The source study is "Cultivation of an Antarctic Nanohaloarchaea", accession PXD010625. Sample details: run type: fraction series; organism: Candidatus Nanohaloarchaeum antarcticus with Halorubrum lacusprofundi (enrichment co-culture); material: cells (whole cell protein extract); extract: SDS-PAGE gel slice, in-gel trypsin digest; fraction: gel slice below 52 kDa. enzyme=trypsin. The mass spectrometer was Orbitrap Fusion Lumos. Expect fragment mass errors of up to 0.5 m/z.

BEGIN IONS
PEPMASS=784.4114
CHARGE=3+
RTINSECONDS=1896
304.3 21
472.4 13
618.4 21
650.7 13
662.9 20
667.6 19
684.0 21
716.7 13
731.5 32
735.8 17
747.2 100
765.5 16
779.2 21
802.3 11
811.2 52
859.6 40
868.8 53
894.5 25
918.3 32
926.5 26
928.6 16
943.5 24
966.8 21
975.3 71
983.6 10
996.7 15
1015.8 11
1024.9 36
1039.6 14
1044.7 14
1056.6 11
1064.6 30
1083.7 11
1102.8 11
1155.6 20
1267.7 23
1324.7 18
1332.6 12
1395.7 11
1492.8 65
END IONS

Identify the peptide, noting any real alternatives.
FGVVNVDKPAGPSSHQLSAWVR, 99%

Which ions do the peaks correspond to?
304.3: b3, 618.4: y5, 650.7: y18³⁺, 662.9: y12²⁺, 716.7: y20³⁺, 731.5: y6, 735.8: y21³⁺, 747.2: y14²⁺ or b15²⁺, 811.2: y15²⁺ or b16²⁺, 859.6: y7 or b8, 868.8: y16²⁺, 918.3: y17²⁺, 928.6: a9, 975.3: y18²⁺, 996.7: y8, 1015.8: y19-H2O²⁺, 1024.9: y19²⁺, 1039.6: b20²⁺, 1083.7: y9, 1102.8: y21²⁺, 1267.7: y11, 1324.7: y12, 1395.7: y13, 1492.8: y14 or b15

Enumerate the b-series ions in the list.
b3 and b20.

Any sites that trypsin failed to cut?
It has none.

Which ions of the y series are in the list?
y5, y6, y8, y9, y11, y12, y13, y16, y17, y18, y19, y20 and y21.

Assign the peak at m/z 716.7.
Identity of m/z 716.7: y20³⁺ - the last 20 residues (VVNVDKPAGPSSHQLSAWVR), charge 3+.